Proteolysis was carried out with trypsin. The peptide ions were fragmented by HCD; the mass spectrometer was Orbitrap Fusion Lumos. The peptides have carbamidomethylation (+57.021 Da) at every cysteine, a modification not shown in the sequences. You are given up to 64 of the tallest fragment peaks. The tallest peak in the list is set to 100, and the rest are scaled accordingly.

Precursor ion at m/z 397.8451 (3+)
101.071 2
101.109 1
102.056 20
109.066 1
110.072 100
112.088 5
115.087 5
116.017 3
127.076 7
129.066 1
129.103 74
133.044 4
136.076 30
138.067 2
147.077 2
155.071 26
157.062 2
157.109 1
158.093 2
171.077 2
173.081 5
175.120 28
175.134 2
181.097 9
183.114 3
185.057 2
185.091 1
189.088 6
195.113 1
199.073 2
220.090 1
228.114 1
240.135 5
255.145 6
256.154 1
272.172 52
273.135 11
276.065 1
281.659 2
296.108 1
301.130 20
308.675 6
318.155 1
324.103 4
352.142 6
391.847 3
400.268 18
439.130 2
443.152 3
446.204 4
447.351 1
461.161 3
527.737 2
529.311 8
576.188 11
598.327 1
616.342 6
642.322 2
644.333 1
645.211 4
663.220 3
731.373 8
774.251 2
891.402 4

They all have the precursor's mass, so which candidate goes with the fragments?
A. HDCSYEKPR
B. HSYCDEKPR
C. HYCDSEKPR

C fits best.

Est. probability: 99%
What each peak is:
101.109	imm(K)
102.056	imm(E)
110.072	imm(H)
112.088	imm(R-NH3)
133.044	imm(C(cam))
136.076	imm(Y)
157.109	y1-H2O
158.093	y1-NH3
175.120	y1
255.145	y2-NH3
256.154	y4-H2O++
272.172	y2
273.135	a2
276.065	internal CD
296.108	internal YC-CO
301.130	b2
308.675	y5++
324.103	internal YC
391.847	p-H2O+++
400.268	y3
439.130	internal YCD
443.152	b3-H2O
446.204	y7++
461.161	b3
527.737	y8++
529.311	y4
576.188	b4
598.327	y5-H2O
616.342	y5
645.211	b5-H2O
663.220	b5
731.373	y6
774.251	b6-H2O
891.402	y7